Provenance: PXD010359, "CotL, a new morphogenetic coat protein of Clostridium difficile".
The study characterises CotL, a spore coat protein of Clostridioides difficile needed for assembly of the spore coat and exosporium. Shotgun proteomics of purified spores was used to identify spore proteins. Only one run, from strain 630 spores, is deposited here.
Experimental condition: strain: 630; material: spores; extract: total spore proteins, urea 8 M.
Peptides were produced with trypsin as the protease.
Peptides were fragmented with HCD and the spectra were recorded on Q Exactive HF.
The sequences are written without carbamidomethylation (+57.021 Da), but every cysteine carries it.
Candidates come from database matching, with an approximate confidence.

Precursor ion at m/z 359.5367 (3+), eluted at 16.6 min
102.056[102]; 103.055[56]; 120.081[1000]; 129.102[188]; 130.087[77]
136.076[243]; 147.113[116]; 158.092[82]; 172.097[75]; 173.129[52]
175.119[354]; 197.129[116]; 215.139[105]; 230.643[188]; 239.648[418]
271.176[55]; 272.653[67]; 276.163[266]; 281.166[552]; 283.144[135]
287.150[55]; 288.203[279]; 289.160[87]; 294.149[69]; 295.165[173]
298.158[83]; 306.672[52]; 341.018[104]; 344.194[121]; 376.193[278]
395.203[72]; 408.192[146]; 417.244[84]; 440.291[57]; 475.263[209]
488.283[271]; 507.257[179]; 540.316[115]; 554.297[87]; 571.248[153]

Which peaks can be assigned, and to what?
175.119,y1 +R
288.203,y2 +I
417.244,y3 +E
488.283,y4 +A
230.643,b3^2 +FRR
295.165,b4^2 +E
395.203,b6^2 +AE
158.092,y1-17
271.176,y2-17
287.150,b2-17
102.056,imm. E
120.081,imm. F

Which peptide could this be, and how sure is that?
* FRREAEIR	99%

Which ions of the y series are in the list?
y1, y2, y3 and y4.

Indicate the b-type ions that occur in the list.
b3, b4 and b6.

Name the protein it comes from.
Uncharacterized protein (CD630_15810, Q186D6), residues 61 to 68.

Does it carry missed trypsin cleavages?
Cleavage did not occur after R2 and R3; the total is 2.